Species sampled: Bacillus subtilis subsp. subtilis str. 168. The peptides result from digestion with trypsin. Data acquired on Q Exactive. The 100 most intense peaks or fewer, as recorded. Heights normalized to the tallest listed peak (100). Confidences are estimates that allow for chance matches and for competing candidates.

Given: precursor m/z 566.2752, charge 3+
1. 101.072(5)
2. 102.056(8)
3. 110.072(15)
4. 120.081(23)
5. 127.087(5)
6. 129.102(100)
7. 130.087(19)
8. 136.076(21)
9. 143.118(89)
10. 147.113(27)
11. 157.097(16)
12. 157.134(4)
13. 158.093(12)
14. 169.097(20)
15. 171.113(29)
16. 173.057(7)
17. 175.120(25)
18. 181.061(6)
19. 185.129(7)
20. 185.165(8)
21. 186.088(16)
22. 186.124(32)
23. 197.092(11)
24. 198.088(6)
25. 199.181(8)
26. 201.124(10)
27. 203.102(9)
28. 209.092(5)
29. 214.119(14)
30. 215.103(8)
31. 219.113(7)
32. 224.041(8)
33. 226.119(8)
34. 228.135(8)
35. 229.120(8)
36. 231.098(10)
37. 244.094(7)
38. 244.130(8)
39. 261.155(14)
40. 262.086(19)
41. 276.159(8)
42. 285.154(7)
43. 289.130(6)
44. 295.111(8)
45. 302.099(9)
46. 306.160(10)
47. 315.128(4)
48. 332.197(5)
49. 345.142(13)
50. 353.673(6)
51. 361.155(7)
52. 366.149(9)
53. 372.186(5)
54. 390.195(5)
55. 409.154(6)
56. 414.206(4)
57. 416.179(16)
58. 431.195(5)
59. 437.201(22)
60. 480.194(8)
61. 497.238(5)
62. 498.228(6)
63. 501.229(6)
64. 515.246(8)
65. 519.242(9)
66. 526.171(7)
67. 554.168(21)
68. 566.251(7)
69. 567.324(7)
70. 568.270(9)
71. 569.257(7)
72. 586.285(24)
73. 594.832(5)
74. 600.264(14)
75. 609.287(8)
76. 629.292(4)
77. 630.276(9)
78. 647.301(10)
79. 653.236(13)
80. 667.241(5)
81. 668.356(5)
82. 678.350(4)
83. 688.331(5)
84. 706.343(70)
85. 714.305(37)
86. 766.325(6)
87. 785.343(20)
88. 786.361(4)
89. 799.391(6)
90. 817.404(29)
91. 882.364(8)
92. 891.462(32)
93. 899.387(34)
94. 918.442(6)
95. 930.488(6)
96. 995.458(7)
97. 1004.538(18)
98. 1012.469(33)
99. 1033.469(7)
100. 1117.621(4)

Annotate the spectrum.
y1 = 175.120; y2 = 306.160; y3 = 437.201; y4 = 600.264; y5 = 714.305; y6 = 785.343; y7 = 899.387; y8 = 1012.469; b2 = 171.113; b5 = 515.246; b6 = 586.285; y1-NH3 = 158.093; y2-NH3 = 289.130; y7-NH3 = 882.364; b5-H2O = 497.238; b6-H2O = 568.270; b6-NH3 = 569.257; a2 = 143.118; internal NAV = 285.154; internal ENA = 315.128; internal TEN = 345.142; internal NYM = 409.154; internal TENA = 416.179; internal ANYM = 480.194; immonium E = 102.056; immonium Y = 136.076

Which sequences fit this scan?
{"AVTENAVLNANYMMR": "almost certain, 99%"}

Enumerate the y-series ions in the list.
y1, y2, y3, y4, y5, y6, y7 and y8.

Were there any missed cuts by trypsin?
There are none.

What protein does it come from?
Probable glycine dehydrogenase (decarboxylating) subunit 2 (gcvPB, P54377), residues 351 to 365.

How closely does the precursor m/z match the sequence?
m/z calculated: 566.2764. Resulting error: -2.1 ppm.